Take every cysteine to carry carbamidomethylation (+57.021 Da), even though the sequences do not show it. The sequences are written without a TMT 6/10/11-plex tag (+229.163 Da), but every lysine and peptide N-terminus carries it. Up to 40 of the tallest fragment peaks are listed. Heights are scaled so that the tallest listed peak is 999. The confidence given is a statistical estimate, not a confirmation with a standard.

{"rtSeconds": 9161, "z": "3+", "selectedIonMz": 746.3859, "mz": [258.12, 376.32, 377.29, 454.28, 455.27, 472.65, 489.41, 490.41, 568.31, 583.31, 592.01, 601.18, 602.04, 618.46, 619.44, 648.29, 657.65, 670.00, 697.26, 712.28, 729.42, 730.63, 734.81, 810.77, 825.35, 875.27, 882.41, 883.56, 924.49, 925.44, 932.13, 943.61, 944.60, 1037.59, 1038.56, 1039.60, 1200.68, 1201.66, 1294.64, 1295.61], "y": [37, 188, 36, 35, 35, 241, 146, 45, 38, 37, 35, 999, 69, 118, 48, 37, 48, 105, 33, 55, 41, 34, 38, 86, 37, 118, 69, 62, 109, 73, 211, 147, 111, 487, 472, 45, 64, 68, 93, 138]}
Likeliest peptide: SEEFSDLPCPVEEIK, 90%
PTMs: only the fixed ones
Molecular formula: C93[13C]8H159N19[15N]2O33S
Error: +0.9 ppm
Share of listed intensity explained: 66%
Taxon: Homo sapiens
Labelled peaks:
y1 376.32
y1 isotope 377.29
y6^2+ 472.65
y2 489.41
y2 isotope 490.41
y8-H2O^2+ 592.01
y8^2+ 601.18
y3 618.46
y3 isotope 619.44
y9^2+ 657.65
y4-H2O 729.42
b12^2+ 810.77
b13^2+ 875.27
b6 924.49
b6 isotope 925.44
y6 943.61
y6 isotope 944.60
b7 1037.59
y8 1200.68
b9 1294.64

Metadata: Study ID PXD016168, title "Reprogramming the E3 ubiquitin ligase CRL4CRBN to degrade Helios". The sample derives from Homo sapiens. Enzyme used for proteolysis: trypsin. Instrument = Orbitrap Fusion Lumos; fragmentation = CID. Low-resolution MS/MS; allow 0.5 m/z on fragment masses.